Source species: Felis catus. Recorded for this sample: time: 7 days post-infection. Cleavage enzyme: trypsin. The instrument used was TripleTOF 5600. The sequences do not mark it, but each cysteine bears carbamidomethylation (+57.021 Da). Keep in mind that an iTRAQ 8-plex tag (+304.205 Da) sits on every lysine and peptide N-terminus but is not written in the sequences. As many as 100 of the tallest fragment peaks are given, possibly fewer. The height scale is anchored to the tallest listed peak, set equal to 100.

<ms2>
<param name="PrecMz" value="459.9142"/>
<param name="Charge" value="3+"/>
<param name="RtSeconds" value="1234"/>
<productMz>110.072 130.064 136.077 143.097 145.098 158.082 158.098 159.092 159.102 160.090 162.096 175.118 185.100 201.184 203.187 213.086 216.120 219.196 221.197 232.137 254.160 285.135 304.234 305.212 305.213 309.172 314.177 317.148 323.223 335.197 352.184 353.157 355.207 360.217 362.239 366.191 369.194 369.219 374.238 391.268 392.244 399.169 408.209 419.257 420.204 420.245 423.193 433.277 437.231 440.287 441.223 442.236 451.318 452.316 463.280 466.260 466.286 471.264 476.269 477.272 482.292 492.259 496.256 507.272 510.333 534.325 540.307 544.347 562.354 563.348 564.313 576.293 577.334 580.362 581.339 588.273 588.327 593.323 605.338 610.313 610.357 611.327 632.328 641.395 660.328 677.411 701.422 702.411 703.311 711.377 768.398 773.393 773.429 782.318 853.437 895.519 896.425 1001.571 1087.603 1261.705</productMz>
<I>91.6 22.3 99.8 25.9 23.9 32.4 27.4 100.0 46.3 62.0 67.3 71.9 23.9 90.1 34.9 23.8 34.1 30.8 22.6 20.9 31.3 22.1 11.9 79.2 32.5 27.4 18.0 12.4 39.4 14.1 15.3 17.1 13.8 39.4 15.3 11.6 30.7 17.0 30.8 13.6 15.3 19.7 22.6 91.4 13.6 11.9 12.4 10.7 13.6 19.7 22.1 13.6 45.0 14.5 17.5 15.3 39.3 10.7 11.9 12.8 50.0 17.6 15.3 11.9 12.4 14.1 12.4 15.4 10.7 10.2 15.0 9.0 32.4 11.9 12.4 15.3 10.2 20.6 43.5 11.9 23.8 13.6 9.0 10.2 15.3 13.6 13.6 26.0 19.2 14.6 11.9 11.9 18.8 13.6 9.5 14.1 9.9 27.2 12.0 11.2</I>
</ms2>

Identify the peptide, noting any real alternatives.
NWYQLHGR
Chance of being right: 0.99
Close rivals: none

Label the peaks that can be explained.
110.07 [immonium H]; 136.08 [immonium Y]; 159.09 [immonium W]; 175.12 [y1]; 185.10 [y3²⁺]; 232.14 [y2]; 305.21 [tag ion]; 369.19 [y3]; 391.27 [a1]; 419.26 [b1]; 482.29 [y4]; 577.33 [a2]; 593.32 [y5-NH3]; 605.34 [b2]; 768.40 [b3]; 773.39 [y6]

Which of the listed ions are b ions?
b1, b2 and b3.